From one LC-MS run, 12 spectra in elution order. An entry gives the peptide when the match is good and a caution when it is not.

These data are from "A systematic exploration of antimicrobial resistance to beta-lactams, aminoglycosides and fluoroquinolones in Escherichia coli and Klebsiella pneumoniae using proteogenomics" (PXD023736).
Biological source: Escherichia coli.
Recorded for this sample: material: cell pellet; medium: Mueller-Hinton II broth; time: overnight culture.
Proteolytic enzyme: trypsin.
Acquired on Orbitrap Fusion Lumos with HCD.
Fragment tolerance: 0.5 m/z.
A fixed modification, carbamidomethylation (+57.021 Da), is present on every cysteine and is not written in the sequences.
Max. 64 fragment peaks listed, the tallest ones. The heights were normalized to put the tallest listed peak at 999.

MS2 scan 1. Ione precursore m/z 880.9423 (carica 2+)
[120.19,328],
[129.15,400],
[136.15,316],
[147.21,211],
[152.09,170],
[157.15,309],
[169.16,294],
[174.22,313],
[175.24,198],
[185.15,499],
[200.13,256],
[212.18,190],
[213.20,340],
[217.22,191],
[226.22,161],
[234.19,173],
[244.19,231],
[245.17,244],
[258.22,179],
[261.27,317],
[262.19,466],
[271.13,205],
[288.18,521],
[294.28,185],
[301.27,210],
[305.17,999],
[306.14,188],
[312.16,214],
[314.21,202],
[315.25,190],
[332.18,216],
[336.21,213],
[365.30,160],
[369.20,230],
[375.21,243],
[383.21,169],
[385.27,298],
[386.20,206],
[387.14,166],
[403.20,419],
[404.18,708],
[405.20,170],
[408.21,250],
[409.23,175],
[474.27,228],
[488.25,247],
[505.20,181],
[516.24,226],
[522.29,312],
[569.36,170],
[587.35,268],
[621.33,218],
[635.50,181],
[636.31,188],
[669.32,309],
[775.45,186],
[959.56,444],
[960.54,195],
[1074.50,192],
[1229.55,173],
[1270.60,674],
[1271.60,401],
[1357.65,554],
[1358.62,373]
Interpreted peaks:
147.21,y1 +K
775.45,y6
959.56,y8 +AI
1074.50,y9 +D
587.35,y10^2 +V
1270.60,y11 +P
636.31,y11^2
1357.65,y12 +S
305.17,b2 +NW(+3.99)
404.18,b3 +V
129.15,y1-H2O
258.22,y2-H2O
288.18,b2-NH3
474.27,b4-NH3
669.32,b6-H2O
405.20,b3+i
960.54,y8+i
1271.60,y11+i
1358.62,y12+i
Peptide: NW(+3.99)VSPVDAIVERDEK
Est. probability: 0.85

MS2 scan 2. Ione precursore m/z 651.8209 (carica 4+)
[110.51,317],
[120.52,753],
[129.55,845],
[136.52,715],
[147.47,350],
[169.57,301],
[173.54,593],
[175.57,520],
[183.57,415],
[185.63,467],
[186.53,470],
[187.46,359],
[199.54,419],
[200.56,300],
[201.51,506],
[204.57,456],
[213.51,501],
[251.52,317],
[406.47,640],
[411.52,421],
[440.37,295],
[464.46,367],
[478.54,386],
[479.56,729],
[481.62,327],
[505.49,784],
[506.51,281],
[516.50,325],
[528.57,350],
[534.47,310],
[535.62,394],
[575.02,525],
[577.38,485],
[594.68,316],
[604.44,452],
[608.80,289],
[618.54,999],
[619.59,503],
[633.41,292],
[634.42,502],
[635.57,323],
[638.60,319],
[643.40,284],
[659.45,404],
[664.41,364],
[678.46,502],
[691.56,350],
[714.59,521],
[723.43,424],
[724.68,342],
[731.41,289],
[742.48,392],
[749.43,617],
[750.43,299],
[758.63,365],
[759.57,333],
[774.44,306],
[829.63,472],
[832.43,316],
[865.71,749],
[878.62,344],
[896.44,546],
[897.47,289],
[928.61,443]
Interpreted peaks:
147.47,y1 +K
406.47,y4 +SDG
505.49,y5 +V
618.54,y6 +L
731.41,y7 +I
481.62,b4
742.48,b6 +FN
535.62,b8^2 +W(+3.99)H
608.80,b9^2 +M(+15.99)
723.43,b11^2 +TQ
829.63,b13^2 +PD
110.51,imm H
120.52,imm F
506.51,y5+i
619.59,y6+i
Peptide: RPNLFNW(+3.99)HM(+15.99)TQPDESILVSDGK
Est. probability: 0.80

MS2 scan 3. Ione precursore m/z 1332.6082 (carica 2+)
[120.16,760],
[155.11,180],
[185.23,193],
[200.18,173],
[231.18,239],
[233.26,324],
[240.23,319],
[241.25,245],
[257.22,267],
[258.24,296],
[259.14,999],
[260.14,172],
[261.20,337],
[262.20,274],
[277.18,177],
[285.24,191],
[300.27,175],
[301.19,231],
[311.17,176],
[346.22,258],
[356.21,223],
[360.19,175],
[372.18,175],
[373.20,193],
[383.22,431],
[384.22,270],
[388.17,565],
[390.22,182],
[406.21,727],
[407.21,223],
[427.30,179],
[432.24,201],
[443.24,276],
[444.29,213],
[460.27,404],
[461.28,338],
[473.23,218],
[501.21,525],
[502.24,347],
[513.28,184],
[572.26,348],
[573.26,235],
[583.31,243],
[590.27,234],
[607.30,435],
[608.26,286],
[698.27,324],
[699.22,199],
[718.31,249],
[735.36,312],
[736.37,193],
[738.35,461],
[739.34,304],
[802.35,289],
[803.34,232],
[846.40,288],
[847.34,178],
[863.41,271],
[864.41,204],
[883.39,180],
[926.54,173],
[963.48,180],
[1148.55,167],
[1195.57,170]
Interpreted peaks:
346.22,y3 +AQK
460.27,y4 +N
607.30,y5 +F
963.48,y8 +VQQ(+0.98)
1148.55,y10 +AN
259.14,b2 +EE
406.21,b3 +F
590.27,b5 +LA
257.22,y2-H2O
258.24,y2-NH3
443.24,y4-NH3
718.31,y6-H2O
388.17,b3-H2O
501.21,b4-H2O
572.26,b5-H2O
802.35,b7-NH3
231.18,a2
846.40,y7-H2O or y15^2
120.16,imm F
407.21,b3+i
Peptide: EEFLADNPGIDAEDANVQQ(+0.98)FNAQK
Est. probability: 0.35
Competing matches: EEFLADNPGIDAEDANVQ(+0.98)QFNAQK - 0.25; EEFLADNPGIDAEDANVQQFN(+0.98)AQK - 0.25
These differ only in where the modification sits.

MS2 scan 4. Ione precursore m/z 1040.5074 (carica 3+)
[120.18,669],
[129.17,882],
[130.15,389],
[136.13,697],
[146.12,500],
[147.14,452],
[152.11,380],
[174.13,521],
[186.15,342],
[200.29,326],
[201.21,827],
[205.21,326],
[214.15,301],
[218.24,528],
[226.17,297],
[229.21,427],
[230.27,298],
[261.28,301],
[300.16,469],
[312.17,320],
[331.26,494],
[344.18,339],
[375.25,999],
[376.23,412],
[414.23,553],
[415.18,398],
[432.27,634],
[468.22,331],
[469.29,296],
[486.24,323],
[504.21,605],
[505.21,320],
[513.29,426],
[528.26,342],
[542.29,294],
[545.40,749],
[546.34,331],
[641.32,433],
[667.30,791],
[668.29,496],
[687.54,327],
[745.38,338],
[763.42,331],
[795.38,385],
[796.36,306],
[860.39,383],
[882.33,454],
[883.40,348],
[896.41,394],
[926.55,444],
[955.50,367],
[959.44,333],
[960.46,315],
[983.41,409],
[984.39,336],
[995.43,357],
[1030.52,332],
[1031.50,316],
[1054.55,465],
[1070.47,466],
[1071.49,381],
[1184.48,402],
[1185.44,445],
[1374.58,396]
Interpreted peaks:
147.14,y1 +K
218.24,y2 +A
331.26,y3 +L
432.27,y4 +T
545.40,y5 +L
763.42,y6 +W(+31.99)
229.21,b2 +DI
300.16,b3 +A
414.23,b4 +N
513.29,b5 +V
641.32,b6 +K
955.50,b9 +GEQ
1054.55,b10 +V
129.17,y1-H2O
201.21,a2
546.34,y5+i
Peptide: DIANVKGEQVVNIGSQDM(+15.99)NDNVW(+31.99)LTLAK
Est. probability: 0.90

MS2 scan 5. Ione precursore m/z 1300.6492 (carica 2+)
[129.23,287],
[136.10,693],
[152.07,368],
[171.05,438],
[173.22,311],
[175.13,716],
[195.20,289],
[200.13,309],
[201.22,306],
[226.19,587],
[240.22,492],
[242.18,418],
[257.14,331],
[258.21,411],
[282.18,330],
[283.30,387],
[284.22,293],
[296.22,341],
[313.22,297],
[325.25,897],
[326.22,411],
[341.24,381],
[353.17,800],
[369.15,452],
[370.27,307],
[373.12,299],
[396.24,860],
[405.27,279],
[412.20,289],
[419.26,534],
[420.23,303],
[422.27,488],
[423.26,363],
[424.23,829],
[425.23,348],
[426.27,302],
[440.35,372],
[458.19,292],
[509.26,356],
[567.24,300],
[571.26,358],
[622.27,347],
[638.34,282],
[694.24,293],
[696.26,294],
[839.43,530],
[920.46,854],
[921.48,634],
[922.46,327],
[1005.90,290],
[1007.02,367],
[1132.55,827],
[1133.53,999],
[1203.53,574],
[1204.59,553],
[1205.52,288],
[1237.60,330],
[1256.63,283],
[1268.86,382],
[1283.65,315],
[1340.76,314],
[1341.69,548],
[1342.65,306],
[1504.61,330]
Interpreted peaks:
175.13,y1 +R
622.27,y6
921.48,y9 +IN(+0.98)A
1133.53,y11 +PD
1204.59,y12 +A
1341.69,y13 +H
1504.61,y14 +Y
1007.02,y19^2
200.13,b2 +QA
257.14,b3 +G
458.19,y5-NH3
353.17,b4-NH3
424.23,b5-NH3
571.26,b6-NH3
136.10,imm Y
922.46,y9+i
1205.52,y12+i
1342.65,y13+i
Peptide: QAGIAM(+15.99)PQVAIYHAPDIN(+0.98)AFATGAR
Est. probability: 0.45

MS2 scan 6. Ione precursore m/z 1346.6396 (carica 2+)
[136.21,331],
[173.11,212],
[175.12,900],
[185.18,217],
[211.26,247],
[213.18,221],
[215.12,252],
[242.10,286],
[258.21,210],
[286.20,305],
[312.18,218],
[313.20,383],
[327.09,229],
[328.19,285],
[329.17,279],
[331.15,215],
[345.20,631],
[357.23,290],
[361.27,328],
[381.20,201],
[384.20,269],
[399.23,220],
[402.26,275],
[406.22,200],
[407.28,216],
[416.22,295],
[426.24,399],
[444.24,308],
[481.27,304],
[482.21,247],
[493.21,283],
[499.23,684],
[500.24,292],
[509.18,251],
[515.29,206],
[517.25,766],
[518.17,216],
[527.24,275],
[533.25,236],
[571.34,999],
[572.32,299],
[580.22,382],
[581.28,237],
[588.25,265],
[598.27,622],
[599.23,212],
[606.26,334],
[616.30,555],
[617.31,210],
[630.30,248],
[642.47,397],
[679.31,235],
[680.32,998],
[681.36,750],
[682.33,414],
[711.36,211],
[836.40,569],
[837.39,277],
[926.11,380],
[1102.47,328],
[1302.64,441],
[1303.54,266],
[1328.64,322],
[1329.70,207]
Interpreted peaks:
175.12,y1 +R
361.27,y3 +AD
533.25,y5 +TA
680.32,y6 +F
836.40,y8 +GV
1102.47,y10 +HE
926.11,y17^2
173.11,b2 +TA
331.15,b4 +SA
402.26,b5 +A
517.25,b6 +D
616.30,b7 +V
515.29,y5-H2O
242.10,b3-H2O
313.20,b4-H2O
384.20,b5-H2O
499.23,b6-H2O
598.27,b7-H2O
711.36,b8-H2O
588.25,a7
500.24,b6-H2O+i
518.17,b6+i
599.23,b7-H2O+i
617.31,b7+i
837.39,y8+i
Peptide: TASAADVILPSTSW(+3.99)GEHEGVFTAADR
Est. probability: 0.35

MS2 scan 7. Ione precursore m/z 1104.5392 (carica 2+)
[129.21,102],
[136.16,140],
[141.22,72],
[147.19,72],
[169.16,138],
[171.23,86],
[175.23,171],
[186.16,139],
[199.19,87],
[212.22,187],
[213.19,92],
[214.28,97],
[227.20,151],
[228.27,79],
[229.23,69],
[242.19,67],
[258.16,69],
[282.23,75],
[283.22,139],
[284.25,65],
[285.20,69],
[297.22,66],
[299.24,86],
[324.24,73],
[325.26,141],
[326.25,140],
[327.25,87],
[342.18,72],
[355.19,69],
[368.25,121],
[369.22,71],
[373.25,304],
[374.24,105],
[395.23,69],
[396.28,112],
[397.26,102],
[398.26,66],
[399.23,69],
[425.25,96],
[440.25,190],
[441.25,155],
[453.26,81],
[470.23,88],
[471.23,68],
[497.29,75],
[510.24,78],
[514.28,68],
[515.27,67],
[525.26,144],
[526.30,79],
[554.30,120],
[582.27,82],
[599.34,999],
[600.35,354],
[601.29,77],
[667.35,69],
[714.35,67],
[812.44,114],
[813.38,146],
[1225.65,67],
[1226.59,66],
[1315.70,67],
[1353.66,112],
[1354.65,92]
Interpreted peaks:
147.19,y1 +K
373.25,y3 +PE
812.44,y7
169.16,b2 +AP
283.22,b3 +N
396.28,b4 +L
453.26,b5 +G
582.27,b6 +Q(+0.98)
1225.65,b11
129.21,y1-H2O
258.16,y2-H2O
355.19,y3-H2O
470.23,y4-H2O
141.22,a2
368.25,a4
425.25,a5
554.30,a6
136.16,imm Y
374.24,y3+i
Peptide: APNLGQ(+0.98)LYGFYGNPNLDPEK
Est. probability: 0.55
Competing matches: APNLGQLYGFYGNPN(+0.98)LDPEK - 0.10; APNLGQLYGFYGNPNLDPEK as its M+1 isotope - 0.10; APN(+0.98)LGQLYGFYGNPNLDPEK - 0.05

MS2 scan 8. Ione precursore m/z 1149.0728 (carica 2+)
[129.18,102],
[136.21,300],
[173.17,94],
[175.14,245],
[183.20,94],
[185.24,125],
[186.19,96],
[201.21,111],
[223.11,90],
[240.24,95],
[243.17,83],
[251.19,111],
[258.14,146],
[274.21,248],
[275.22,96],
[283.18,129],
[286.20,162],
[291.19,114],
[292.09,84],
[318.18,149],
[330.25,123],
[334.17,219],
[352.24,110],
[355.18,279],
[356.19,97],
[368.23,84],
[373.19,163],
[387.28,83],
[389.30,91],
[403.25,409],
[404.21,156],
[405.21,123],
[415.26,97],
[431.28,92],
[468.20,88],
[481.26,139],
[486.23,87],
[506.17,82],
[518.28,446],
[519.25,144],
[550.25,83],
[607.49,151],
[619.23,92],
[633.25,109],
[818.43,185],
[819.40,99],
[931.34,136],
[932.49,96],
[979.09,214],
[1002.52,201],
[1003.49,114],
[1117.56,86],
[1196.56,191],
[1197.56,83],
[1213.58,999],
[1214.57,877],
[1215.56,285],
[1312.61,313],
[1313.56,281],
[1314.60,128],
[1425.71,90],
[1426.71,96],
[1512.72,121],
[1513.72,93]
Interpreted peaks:
175.14,y1 +R
274.21,y2 +V
403.25,y3 +E
518.28,y4 +D
633.25,y5 +D
818.43,y7 +GK
1002.52,y9 +AL
1117.56,y10 +N(+0.98)
1426.71,y13 +IVP
173.17,b2 +DG
286.20,b3 +I
373.19,b4 +S
1196.56,y11-H2O
355.18,b4-H2O
619.23,b6-H2O
258.14,a3
136.21,imm Y
356.19,b4-H2O+i
404.21,y3+i
519.25,y4+i
819.40,y7+i
1003.49,y9+i
Peptide: DGISYTFSIVPN(+0.98)ALGKDDEVR
Est. probability: 0.80
Competing matches: DGISYTFSIVPNALGKDDEVR as its M+1 isotope - 0.10
A deamidated peptide is hard to tell from a heavier isotope of the unmodified one.

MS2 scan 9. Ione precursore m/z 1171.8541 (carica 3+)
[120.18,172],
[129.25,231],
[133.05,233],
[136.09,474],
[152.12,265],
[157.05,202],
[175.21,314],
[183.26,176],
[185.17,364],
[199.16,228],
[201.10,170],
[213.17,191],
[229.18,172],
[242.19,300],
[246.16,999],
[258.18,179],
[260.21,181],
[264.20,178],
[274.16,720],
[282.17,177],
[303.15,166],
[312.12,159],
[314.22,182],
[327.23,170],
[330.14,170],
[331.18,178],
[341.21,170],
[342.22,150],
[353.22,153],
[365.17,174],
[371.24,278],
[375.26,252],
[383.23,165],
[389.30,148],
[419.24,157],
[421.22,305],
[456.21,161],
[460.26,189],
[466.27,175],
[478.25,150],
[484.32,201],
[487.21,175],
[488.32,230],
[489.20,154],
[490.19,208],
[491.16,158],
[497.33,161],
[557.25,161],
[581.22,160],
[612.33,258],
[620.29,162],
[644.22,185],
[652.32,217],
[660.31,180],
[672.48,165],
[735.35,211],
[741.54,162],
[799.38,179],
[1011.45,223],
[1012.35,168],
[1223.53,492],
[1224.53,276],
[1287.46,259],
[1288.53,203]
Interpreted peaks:
175.21,y1 +R
303.15,y2 +K
152.12,y2^2
466.27,y3 +Y
652.32,y5 +GE
799.38,y6 +M(+15.99)
1287.46,y10
274.16,b2 +CI
421.22,b3 +F
581.22,b4 +C
620.29,b5-H2O
133.05,a1
246.16,a2
120.18,imm F
136.09,imm Y
1288.53,y10+i
Peptide: CIFCGLCEEACPTTAIQLTPDFEM(+15.99)GEYKR as its M+1 isotope
Est. probability: 0.85

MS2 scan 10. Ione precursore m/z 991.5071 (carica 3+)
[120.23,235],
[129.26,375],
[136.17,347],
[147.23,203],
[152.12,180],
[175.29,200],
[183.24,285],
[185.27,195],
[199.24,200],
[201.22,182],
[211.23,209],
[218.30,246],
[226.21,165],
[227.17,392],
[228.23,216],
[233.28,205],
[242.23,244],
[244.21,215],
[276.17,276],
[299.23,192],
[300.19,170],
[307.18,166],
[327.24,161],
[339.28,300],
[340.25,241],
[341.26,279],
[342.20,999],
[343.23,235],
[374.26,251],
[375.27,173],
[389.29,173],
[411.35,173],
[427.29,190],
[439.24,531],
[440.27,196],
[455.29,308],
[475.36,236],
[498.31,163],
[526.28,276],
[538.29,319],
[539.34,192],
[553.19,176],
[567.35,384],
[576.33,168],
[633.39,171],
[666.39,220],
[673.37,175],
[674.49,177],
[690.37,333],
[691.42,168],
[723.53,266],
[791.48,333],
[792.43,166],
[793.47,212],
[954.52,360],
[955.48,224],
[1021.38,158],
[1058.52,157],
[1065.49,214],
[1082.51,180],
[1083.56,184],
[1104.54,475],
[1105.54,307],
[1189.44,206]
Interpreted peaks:
147.23,y1 +K
218.30,y2 +A
374.26,y4 +GV
475.36,y5 +T
576.33,y6 +T
633.39,y7 +G
690.37,y8 +G
791.48,y9 +T
954.52,y10 +Y
1082.51,y11 +Q
276.17,b2 +M(+15.99)Q
439.24,b3 +Y
538.29,b4 +V
666.39,b5 +K
1104.54,b9
723.53,b12^2 +PED
201.22,y2-NH3
299.23,y3-H2O
673.37,y8-NH3
120.23,imm F
136.17,imm Y
440.27,b3+i
691.42,y8+i
792.43,y9+i
955.48,y10+i
1105.54,b9+i
Peptide: M(+15.99)QYVKPELVPEDLAFLQYTGGTTGVAK as its M+1 isotope
Est. probability: 0.80
Competing matches: M(+15.99)QYVKPELVPEDLAFLQ(+0.98)YTGGTTGVAK - 0.10

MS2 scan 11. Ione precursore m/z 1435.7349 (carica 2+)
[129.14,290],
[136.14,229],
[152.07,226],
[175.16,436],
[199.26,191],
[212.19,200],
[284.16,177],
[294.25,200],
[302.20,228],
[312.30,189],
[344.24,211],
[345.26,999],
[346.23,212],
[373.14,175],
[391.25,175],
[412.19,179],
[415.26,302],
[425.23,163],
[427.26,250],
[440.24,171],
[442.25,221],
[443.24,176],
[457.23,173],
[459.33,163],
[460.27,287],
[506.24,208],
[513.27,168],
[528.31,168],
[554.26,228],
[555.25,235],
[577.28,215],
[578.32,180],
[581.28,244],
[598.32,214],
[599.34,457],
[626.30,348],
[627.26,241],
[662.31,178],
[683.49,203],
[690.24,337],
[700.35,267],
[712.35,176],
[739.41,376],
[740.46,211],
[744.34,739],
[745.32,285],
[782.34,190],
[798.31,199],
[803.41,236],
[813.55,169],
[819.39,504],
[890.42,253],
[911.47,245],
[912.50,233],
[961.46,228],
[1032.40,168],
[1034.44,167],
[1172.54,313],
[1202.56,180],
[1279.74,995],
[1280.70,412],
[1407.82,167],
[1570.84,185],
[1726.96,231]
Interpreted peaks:
175.16,y1 +R
345.26,y3 +GI
460.27,y4 +N(+0.98)
744.34,y7 +GLN
1172.54,y11
391.25,b3 +M(+15.99)KD
506.24,b4 +D
577.28,b5 +A
690.24,b6 +I
803.41,b7 +I
442.25,y4-H2O
373.14,b3-H2O
662.31,a6
745.32,y7+i
Peptide: M(+15.99)KDDAIIILDPVNQDVITDGLNN(+0.98)GIR as its M+1 isotope
Est. probability: 0.55

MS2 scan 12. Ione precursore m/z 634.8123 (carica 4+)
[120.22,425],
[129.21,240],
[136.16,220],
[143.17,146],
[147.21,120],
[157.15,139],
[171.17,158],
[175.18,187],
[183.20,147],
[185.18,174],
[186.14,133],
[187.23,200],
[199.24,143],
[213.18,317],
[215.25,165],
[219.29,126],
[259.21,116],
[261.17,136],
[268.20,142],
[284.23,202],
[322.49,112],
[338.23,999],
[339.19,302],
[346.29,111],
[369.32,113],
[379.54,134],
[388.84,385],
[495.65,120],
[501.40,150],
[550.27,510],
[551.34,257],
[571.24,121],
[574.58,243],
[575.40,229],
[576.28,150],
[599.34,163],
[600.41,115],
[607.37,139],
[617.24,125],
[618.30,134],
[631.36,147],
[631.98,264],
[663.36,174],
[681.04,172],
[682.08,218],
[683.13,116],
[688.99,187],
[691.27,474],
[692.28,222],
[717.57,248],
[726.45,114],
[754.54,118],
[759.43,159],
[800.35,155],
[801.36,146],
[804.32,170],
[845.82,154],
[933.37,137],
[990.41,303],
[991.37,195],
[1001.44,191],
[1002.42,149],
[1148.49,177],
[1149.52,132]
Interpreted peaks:
175.18,y1 +R
338.23,y2 +Y
550.27,y4 +PD
663.36,y5 +I
800.35,y6 +H
1001.44,y8 +SN
501.40,y8^2
1148.49,y9 +F
631.36,y10^2 +L
682.08,y11^2 +T
717.57,y12^2 +A
691.27,b5
346.29,b5^2
804.32,b6 +I
933.37,b7 +E
990.41,b8 +G
759.43,b13-H2O^2
120.22,imm F
136.16,imm Y
692.28,b5+i
991.37,b8+i
1002.42,y8+i
1149.52,y9+i
Peptide: DW(+3.99)RNDIEGLATLFSNHIPDYR
Est. probability: 0.85